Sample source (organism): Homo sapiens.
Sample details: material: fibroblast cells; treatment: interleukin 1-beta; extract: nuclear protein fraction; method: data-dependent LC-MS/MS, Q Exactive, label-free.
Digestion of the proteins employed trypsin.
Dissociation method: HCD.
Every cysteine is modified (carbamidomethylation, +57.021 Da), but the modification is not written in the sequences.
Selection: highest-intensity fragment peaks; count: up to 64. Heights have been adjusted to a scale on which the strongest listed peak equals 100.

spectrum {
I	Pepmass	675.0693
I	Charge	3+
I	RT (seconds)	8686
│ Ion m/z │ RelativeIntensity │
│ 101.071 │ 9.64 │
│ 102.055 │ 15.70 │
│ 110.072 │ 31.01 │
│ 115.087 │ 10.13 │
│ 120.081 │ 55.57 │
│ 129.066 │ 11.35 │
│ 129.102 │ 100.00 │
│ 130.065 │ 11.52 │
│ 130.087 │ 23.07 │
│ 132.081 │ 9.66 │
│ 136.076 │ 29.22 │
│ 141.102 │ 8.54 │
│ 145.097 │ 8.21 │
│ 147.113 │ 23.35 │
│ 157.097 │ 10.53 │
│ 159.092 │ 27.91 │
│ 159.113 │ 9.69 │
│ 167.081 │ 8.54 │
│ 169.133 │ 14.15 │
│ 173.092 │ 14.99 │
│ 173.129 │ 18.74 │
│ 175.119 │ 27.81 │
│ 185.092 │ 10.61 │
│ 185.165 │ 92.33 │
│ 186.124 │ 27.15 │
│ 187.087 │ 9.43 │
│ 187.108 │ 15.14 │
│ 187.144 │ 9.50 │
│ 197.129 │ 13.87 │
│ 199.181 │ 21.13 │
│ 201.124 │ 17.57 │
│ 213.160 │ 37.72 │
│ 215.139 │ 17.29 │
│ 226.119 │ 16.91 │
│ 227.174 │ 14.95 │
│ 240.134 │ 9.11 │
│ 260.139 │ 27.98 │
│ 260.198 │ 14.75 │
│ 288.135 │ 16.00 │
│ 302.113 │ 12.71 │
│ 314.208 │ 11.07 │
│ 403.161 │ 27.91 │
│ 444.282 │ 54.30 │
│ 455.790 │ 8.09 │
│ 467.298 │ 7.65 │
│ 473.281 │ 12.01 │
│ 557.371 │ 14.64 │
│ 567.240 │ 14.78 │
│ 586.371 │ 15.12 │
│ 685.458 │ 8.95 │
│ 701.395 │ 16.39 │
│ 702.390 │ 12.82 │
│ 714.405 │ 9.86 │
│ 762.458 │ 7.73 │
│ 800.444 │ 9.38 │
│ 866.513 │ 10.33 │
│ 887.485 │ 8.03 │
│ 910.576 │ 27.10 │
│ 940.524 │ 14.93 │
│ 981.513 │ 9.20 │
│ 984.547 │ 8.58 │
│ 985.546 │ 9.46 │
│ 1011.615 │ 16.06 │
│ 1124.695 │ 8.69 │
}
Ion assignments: y1 +K (147.113), y2 +L (260.198), y4 +PS (444.282), y5 +L (557.371), y6 +K (685.458), y8 +PQ (910.576), y8++ (455.790), y9 +T (1011.615), y10 +I (1124.695), y14++ (762.458), b2 +VL (213.160), b3 +T (314.208), y1-H2O (129.102), y1-NH3 (130.087), a2 (185.165), int(TWD) (403.161), int(PQKL) (467.298), immonium Q (101.071), immonium W (159.092)
Peptide candidates:
1. VLTWDVGKITPQKLPSLK (99%)
Mass error: -0.8 ppm
Matched intensity: 43%
Source protein: AP-3 complex subunit mu-1 (AP3M1, Q9Y2T2)
Protein positions: 338-355
Species: Homo sapiens
Observed mass: 2022.186 Da
Residues the ladder does not order: V1-L2, D5-K8, P11-Q12, P15-S16